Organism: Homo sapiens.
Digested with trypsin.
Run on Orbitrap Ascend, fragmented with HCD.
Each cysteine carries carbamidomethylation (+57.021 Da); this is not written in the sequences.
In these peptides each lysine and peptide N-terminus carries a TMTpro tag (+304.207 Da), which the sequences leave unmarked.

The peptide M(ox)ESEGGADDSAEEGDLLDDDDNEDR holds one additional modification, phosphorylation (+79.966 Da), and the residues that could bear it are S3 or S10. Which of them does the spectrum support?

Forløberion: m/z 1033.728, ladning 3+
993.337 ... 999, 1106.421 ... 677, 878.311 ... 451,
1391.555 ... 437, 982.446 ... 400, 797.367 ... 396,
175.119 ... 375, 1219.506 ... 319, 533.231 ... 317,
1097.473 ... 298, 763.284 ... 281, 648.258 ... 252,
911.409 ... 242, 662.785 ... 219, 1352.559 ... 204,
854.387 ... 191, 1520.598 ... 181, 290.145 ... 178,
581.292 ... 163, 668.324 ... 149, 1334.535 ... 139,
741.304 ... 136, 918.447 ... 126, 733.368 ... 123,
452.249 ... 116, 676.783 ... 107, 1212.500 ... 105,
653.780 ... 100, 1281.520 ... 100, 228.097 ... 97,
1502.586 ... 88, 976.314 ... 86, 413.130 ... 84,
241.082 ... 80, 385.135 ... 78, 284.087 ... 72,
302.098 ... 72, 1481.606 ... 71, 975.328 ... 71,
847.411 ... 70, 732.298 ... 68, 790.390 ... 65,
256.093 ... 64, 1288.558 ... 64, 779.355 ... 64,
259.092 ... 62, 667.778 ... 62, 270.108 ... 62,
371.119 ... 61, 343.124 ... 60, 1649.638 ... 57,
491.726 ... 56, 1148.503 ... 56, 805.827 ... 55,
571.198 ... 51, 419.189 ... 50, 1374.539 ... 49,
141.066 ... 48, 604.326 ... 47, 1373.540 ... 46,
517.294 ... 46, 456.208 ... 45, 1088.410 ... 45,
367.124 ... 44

Evidence: b4 at 797.367, b7 at 982.446 and b8 at 1097.473. Fits S10. Does not fit S3. Assigned site S10: M(ox)ESEGGADDS(ph)AEEGDLLDDDDNEDR.

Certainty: 0.99
Peaks accounted for:
- y1, 175.12
- y2, 290.15
- y3, 419.19
- y4, 533.23
- y5, 648.26
- y6, 763.28
- y7, 878.31
- y8, 993.34
- y9, 1106.42
- y10, 1219.51
- y11, 1334.54
- y12, 1391.56
- y13, 1520.60
- y14, 1649.64
- b1, 452.25
- b2, 581.29
- b3, 668.32
- b4, 797.37
- b5, 854.39
- b6, 911.41
- b7, 982.45
- b8, 1097.47
- b9, 1212.50
- y8-18, 975.33
- y8-17, 976.31
- y9-18, 1088.41
- y12-18, 1373.54
- y12-17, 1374.54
- y13-18, 1502.59
- b2-64, 517.29
- b3-64, 604.33
- b4-64, 733.37
- b4-18, 779.36
- b5-64, 790.39
- b6-64, 847.41
- b7-64, 918.45
- b9-64, 1148.50
- b10-98, 1281.52
- b11-98, 1352.56
- b12-98, 1481.61
- internal-EE-18, 241.08
- internal-EE, 259.09
- internal-ADD, 302.10